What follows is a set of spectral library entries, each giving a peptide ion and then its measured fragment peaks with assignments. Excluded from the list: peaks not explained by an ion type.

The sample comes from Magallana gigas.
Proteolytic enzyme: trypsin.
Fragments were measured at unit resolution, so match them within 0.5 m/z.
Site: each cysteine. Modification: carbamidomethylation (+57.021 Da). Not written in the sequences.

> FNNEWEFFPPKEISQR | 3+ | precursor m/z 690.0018
-----
(262.2,8) b2,
(429.3,6) y7(2+),
(477.9,72) y8(2+),
(488.2,5) b4-NH3,
(505.3,6) b4,
(551.5,13) y9(2+),
(625.0,16) y10(2+),
(632.4,5) y5,
(680.3,15) y11-H2O(2+),
(782.6,76) y12(2+),
(847.2,33) y13(2+),
(857.3,7) y7,
(904.2,100) y14(2+),
(954.5,5) y8,
(961.2,24) y15(2+),
(1097.4,7) b8-NH3
-----
Estimated confidence: firm, 99%

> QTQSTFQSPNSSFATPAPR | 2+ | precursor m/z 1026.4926
-----
(440.3,45) y4,
(441.4,10) y4 isotope,
(541.3,21) y5,
(612.4,18) y6,
(759.5,8) y7,
(803.5,9) b7-H2O,
(821.5,8) b7,
(846.5,8) y8,
(890.4,7) b8-H2O,
(891.4,27) b8-NH3,
(892.4,10) b8-NH3 isotope,
(908.4,13) b8,
(911.8,9) y17(2+),
(1017.6,100) parent-H2O(2+),
(1144.6,66) y11,
(1145.6,36) y11 isotope,
(1231.6,60) y12,
(1232.6,45) y12 isotope,
(1359.7,21) y13,
(1360.7,16) y13 isotope,
(1506.8,13) y14,
(1507.8,11) y14 isotope,
(1594.7,12) b15-H2O,
(1612.7,12) b15,
(1613.8,12) b15 isotope
-----
Estimated confidence: firm, 98%

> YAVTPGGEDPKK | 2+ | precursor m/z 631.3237
-----
(207.1,7) a2,
(235.1,13) b2,
(334.2,8) b3,
(372.3,17) y3,
(373.3,4) y3 isotope,
(407.3,4) a4,
(414.4,18) y8(2+),
(417.3,11) b4-H2O,
(435.3,19) b4,
(464.9,13) y9(2+),
(487.4,4) y4,
(514.4,19) y10(2+) or b5-H2O,
(622.5,45) parent-H2O(2+),
(730.4,5) y7,
(827.4,100) y8,
(828.4,36) y8 isotope,
(890.3,15) b9,
(891.4,7) b9 isotope,
(928.4,32) y9,
(929.5,11) y9 isotope,
(1027.5,8) y10,
(1028.6,5) y10 isotope
-----
Estimated confidence: firm, 99%